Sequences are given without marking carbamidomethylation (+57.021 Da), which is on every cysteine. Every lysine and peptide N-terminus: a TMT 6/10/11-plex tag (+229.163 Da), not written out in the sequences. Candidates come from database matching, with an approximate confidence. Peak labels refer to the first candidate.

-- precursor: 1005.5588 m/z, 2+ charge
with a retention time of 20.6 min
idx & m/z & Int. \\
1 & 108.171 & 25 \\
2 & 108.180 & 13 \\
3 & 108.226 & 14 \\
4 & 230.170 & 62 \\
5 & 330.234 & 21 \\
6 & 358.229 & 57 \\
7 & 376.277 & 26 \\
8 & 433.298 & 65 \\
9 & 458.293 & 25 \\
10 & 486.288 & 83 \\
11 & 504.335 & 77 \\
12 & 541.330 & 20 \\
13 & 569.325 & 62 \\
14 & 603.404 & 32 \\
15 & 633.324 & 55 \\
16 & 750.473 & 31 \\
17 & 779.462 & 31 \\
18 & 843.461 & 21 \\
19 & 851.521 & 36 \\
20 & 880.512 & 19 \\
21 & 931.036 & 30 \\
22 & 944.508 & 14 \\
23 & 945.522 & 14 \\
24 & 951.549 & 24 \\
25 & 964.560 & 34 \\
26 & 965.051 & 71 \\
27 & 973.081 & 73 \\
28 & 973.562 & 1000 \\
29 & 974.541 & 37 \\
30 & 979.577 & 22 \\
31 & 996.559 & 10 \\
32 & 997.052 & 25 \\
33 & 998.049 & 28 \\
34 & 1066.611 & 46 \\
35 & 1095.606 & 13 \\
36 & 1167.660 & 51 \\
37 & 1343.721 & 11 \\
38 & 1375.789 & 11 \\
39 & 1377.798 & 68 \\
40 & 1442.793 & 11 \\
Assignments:
  376.277 y1
  433.298 y2
  504.335 y3
  603.404 y4
  750.473 y5
  851.521 y6
  979.577 y7
  1066.611 y8
  1167.660 y9
  1377.798 y11
  358.229 b1
  486.288 b2
  633.324 b3
  843.461 b5
  944.508 b6
  569.325 b3-CH4SO
  779.462 b5-CH4SO
  880.512 b6-CH4SO
  1095.606 b8-CH4SO
  1343.721 b10-CH4SO
  1442.793 b11-CH4SO
  330.234 a1
  458.293 a2
  973.562 precursor-CH4SO^2+
  996.559 precursor-H2O^2+
  997.052 precursor-NH3^2+
  230.170 intact tag
Interpretation: QQM(+15.99)PITSQTFVAGK 99%
Modified residues: oxidation on M3 | Elemental formula: C83[13C]8H150N20[15N]2O26S | Calculated mass: 2009.1021 Da | Intensity explained: 83% | Bond coverage: 12 of 13 | Measured neutral mass: 2009.103 Da | Order taken from the database: P4-I5

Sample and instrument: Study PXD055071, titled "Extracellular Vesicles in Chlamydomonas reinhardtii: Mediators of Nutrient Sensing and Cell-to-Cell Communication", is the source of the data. Sample origin: Chlamydomonas reinhardtii. Sample details: material: extracellular vesicles from culture medium. Digest: trypsin. Measured on Orbitrap Fusion (HCD).